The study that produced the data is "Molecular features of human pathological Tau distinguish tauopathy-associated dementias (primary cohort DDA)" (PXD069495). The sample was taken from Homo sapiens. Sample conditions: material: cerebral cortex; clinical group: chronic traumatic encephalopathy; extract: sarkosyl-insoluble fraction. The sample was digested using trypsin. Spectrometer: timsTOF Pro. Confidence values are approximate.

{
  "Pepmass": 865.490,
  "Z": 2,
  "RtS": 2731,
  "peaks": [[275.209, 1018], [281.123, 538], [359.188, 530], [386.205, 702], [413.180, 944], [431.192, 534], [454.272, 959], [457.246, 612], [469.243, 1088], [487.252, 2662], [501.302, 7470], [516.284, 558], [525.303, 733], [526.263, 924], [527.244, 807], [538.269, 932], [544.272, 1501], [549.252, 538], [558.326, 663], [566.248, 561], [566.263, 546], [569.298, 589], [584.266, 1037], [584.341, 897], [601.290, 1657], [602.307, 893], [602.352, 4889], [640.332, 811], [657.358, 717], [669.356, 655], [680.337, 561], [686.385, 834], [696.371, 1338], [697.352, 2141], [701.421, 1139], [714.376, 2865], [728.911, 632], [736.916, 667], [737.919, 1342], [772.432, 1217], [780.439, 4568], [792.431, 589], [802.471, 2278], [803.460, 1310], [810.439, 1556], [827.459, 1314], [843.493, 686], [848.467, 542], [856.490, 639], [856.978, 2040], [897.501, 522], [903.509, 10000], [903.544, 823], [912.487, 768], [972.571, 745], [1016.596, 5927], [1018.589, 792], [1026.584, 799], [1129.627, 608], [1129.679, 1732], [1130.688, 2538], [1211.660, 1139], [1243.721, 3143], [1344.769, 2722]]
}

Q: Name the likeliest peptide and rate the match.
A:
1) GISQTNLITTVTPEKK [confident, 99%]

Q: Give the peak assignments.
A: y2+ 275.209, b4+ 386.205, b5-H2O+ 469.243, b5+ 487.252, y4+ 501.302, b6-NH3+ 584.266, y5-H2O+ 584.341, b6+ 601.290, y5+ 602.352, a7+ 686.385, b7-H2O+ 696.371, b7-NH3+ 697.352, y6+ 701.421, b7+ 714.376, y13++ 736.916, y14++ 780.439, b15++ 792.431, y7+ 802.471, b8-NH3+ 810.439, b8+ 827.459, p-H2O++ 856.490, p-NH3++ 856.978, y8+ 903.509, y9+ 1016.596, y10+ 1129.679, b12-H2O+ 1211.660, y11+ 1243.721, y12+ 1344.769

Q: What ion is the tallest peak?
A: The identity of the m/z 903.509 peak is y8+: the last 8 residues (TTVTPEKK), charge 1+.